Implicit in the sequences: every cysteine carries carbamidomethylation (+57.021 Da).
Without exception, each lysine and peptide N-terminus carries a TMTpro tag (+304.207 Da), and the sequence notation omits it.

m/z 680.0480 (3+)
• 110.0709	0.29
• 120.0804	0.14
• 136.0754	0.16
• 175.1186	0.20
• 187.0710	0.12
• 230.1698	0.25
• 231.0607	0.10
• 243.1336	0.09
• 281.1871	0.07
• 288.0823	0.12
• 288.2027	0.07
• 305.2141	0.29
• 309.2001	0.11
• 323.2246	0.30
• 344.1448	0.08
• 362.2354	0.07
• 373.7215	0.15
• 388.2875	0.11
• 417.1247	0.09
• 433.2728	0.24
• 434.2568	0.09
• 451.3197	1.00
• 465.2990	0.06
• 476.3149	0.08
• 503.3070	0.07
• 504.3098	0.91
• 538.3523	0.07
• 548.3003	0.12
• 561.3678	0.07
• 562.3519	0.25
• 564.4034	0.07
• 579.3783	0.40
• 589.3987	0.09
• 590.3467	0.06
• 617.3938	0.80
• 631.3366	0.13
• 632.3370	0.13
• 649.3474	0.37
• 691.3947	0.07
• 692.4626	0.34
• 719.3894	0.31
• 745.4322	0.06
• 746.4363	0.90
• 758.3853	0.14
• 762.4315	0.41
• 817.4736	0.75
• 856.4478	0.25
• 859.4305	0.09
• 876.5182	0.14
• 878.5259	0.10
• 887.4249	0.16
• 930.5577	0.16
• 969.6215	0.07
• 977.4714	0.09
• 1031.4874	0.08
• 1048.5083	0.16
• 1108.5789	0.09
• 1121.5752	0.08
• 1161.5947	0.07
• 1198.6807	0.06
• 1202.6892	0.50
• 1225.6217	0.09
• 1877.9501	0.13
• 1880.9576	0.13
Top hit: GAAIEALN(+0.98)DGELQK
Chance of being right: 95%
Modified residues: deamidation on N8; Intensity explained: 54%; Backbone bonds with an ion: 11 of 13; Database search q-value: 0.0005; From protein: Hsc70-interacting protein (St13, Q99L47); Residues: 118-131; Protein's organism: Mus musculus; Observed mass: 2037.122 Da
Peaks accounted for: 451.3197 [y1] | 579.3783 [y2] | 692.4626 [y3] | 878.5259 [y5] | 1108.5789 [y7] | 362.2354 [b1] | 433.2728 [b2] | 504.3098 [b3] | 617.3938 [b4] | 746.4363 [b5] | 817.4736 [b6] | 930.5577 [b7] | 561.3678 [y2-H2O] | 562.3519 [y2-NH3] | 476.3149 [a3] | 589.3987 [a4] | 187.0710 [internal-GE] | 231.0607 [internal-N(+0.98)D] | 243.1336 [internal-IE] | 288.0823 [internal-N(+0.98)DG] | 344.1448 [internal-LN(+0.98)D] | 417.1247 [internal-N(+0.98)DGE] | 305.2141 [tag ion]

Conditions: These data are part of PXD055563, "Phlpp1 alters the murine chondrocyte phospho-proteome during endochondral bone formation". Organism: Mus musculus. Sample conditions: material: chondrocytes; extract: total protein (unenriched); fraction: 06. Digested with trypsin. Which instrument? Orbitrap Fusion Lumos.